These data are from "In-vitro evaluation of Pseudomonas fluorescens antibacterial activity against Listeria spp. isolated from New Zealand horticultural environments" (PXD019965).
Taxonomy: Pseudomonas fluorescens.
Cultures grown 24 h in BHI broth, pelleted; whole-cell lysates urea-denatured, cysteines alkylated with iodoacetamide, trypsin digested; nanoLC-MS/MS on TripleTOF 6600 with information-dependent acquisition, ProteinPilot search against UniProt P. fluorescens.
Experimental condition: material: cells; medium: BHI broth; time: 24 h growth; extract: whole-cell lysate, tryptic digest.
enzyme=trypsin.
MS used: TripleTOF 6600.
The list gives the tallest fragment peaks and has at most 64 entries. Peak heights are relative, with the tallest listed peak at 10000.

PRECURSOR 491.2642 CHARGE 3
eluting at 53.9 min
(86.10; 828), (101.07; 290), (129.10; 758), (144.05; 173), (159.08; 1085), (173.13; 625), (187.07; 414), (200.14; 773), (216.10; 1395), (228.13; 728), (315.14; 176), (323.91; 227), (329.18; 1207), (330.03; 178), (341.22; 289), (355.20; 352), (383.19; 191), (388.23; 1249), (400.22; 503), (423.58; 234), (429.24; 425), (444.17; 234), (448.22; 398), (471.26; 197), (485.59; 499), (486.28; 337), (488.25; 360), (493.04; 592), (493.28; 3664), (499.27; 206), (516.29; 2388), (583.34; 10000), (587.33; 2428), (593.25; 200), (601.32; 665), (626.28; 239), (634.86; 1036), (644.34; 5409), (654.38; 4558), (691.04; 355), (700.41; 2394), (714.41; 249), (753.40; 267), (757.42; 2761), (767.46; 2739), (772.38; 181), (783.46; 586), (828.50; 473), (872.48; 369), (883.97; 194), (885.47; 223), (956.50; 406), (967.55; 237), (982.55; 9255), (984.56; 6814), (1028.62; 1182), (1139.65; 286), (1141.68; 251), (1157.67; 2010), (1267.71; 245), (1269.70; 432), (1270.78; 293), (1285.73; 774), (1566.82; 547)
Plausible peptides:
  DAQESLKLAQGVGR 0.99
Mods: none
Mass error: -5.6 ppm
Residues the ladder does not order: D1-A2, S5-L6, G11-R14
What each peak is: 86.10 = imm. L/I; 101.07 = imm. Q; 159.08 = a2; 187.07 = b2; 315.14 = b3; 388.23 = y4; 429.24 = y12+++; 444.17 = b4; 485.59 = parent-NH3+++; 499.27 = y5-NH3; 516.29 = y5; 587.33 = y6; 626.28 = b6-H2O; 634.86 = y12-NH3++; 700.41 = y7; 772.38 = b7; 828.50 = y8; 885.47 = b8; 956.50 = b9; 1028.62 = y10; 1139.65 = y11-H2O; 1157.67 = y11; 1267.71 = y12-H2O; 1285.73 = y12